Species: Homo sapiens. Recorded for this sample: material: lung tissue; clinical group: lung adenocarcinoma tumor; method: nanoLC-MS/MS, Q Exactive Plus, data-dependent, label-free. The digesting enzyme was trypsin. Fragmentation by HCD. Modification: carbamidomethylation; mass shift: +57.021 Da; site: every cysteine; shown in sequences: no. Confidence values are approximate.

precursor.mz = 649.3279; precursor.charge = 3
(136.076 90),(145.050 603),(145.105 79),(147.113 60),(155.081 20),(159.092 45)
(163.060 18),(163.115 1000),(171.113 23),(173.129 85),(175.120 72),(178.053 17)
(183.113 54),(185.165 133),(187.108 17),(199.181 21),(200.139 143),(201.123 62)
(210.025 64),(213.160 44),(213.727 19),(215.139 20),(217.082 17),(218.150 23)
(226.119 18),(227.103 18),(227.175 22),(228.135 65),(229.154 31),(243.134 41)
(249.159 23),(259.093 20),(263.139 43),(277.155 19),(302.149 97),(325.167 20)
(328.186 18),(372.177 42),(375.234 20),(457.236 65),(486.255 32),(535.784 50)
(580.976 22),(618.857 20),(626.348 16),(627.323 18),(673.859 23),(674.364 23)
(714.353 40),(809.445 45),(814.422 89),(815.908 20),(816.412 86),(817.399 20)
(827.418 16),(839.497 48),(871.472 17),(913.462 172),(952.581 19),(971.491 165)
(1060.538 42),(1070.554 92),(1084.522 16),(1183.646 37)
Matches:
  NLEELYLVGSLSHDISR as its M+1 isotope 70%
  N[Deamidated]LEELYLVGSLSHDISR 20%
The extra dalton could be deamidation or an isotope peak.
Source protein: Volume-regulated anion channel subunit LRRC8C (LRRC8C, Q8TDW0)
Species: Homo sapiens
Neutral mass: 1944.962 Da (M+1 peak)
Fragment matches, taking the likeliest candidate:
  136.076 immonium Y
  175.120 y1
  200.139 a2
  228.135 b2
  375.234 y3
  486.255 y9(2+)
  535.784 y10(2+)
  627.323 y5
  673.859 y12(2+)
  674.364 y12(2+) M+1
  714.353 y6
  971.491 y9
  1070.554 y10
  1183.646 y11